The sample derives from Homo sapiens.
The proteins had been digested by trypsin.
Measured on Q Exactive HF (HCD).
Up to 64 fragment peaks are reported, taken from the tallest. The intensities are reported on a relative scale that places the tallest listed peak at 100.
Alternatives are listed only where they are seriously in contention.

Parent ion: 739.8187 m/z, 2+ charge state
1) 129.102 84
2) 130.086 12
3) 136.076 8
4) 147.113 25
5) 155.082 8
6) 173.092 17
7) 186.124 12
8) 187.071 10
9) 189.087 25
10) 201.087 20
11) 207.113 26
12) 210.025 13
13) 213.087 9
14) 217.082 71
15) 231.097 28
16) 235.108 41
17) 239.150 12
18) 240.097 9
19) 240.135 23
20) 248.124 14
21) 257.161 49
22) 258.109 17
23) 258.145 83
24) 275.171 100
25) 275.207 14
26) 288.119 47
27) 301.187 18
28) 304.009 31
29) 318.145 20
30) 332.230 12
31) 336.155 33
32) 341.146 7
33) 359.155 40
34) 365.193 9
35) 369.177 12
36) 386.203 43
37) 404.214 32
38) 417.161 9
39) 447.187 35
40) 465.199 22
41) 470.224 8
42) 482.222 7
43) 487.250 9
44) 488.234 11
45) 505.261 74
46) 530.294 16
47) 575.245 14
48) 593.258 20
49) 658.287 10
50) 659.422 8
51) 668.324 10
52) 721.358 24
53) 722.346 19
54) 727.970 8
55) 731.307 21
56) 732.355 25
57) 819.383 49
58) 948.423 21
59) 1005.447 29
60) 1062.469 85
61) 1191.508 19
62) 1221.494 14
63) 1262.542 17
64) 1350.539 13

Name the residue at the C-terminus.
Lysine, symbol K.

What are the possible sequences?
SEAEGGESSDTQGPK - 0.99

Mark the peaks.
147.113 -> y1; 301.187 -> y3; 530.294 -> y5; 732.355 -> y7; 819.383 -> y8; 948.423 -> y9; 1005.447 -> y10; 1062.469 -> y11; 1191.508 -> y12; 1262.542 -> y13; 217.082 -> b2; 288.119 -> b3; 417.161 -> b4; 129.102 -> y1-18; 130.086 -> y1-17; 189.087 -> a2; 731.307 -> p-17^2; 240.097 -> AEG-18 internal; 258.109 -> AEG internal

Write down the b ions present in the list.
b2, b3 and b4.

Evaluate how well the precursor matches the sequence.
The m/z calculates to 739.8157, so the error is +4.0 ppm.